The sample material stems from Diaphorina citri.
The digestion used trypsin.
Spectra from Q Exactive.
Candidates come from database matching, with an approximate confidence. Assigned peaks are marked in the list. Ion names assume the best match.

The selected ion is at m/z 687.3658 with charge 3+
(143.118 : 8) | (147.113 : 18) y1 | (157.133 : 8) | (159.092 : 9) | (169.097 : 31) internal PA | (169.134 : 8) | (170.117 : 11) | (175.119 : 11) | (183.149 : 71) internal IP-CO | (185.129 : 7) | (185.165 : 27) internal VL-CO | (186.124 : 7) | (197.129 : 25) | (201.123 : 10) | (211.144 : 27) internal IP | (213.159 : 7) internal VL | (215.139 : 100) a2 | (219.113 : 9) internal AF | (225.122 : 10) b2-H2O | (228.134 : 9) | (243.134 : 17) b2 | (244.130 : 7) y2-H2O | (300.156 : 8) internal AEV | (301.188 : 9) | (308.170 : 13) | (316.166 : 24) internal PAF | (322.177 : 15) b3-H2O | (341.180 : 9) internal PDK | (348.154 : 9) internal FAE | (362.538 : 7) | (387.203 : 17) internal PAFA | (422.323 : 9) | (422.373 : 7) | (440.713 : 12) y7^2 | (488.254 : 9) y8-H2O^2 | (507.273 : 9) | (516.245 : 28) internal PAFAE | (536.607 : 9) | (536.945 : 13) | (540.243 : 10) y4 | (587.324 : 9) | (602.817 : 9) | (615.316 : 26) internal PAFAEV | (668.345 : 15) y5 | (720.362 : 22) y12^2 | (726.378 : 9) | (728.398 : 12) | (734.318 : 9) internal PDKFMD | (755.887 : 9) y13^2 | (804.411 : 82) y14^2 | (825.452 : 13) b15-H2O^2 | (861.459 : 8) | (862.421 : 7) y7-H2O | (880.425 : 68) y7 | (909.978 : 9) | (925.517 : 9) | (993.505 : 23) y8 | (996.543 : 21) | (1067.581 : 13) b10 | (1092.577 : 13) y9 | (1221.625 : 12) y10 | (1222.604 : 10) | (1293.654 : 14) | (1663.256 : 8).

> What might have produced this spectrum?
EIPLPAFAEVLPDKFMDK
Certainty: very high, 99%

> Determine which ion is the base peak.
m/z 215.139 is labelled a2, which refers to the first 2 residues (EI), charge 1+, minus CO.

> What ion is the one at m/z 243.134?
Assignment for m/z 243.134: b2, i.e. the first 2 residues (EI), charge 1+.

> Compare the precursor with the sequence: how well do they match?
With a calculated m/z of 687.3639, the error comes to +2.7 ppm.

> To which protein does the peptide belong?
Phenoloxidase 1-like (LOC103506841, A0A3Q0ISK4), residues 22 to 39.